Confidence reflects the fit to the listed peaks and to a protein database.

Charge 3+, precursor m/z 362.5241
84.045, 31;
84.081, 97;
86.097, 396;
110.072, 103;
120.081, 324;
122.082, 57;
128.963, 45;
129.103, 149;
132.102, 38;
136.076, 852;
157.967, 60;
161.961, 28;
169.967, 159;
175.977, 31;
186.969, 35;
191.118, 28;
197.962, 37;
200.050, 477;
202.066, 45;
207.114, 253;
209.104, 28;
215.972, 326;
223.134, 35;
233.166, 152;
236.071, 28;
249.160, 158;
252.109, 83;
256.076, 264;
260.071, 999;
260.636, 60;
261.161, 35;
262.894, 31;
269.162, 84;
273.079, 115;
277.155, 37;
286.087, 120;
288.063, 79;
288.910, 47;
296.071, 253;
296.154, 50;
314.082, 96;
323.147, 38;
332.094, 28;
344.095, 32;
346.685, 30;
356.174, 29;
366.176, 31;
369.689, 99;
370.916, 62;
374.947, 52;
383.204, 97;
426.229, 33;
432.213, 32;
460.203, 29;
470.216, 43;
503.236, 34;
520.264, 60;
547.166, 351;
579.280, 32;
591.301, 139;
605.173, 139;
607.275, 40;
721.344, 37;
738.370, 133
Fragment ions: 132.102: y1 +L, 269.162: y2 +H, 383.204: y3 +N, 520.264: y4 +H, 260.636: y4^2+, 591.301: y5 +A, 296.154: y5^2+, 738.370: y6 +F, 369.689: y6^2+, 426.229: y7^2+ +L, 366.176: y3-NH3, 503.236: y4-NH3, 721.344: y6-NH3, 207.114: a2, 323.147: AHN internal, 356.174: FAH internal, 460.203: AHNH internal, 470.216: FAHN internal, 86.097: immonium L/I, 110.072: immonium H, 120.081: immonium F, 136.076: immonium Y
Peptide call: AYLFAHNHL
Certainty: near certain
Precursor error: +4.6 ppm; Share of listed intensity explained: 37%; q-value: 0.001; Taxon: Homo sapiens; Neutral mass: 1084.550 Da; Residues the ladder does not order: A1-Y2

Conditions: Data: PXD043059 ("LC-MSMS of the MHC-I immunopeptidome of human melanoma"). organism=Homo sapiens. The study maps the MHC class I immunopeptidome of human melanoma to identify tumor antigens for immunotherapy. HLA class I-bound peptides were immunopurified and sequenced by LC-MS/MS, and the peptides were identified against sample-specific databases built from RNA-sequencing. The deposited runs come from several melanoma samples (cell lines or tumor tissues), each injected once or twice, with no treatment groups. Experimental condition: extract: MHC class I immunoprecipitated peptides. No digest: the peptides were measured without adding a protease. Instrument: orbitrap.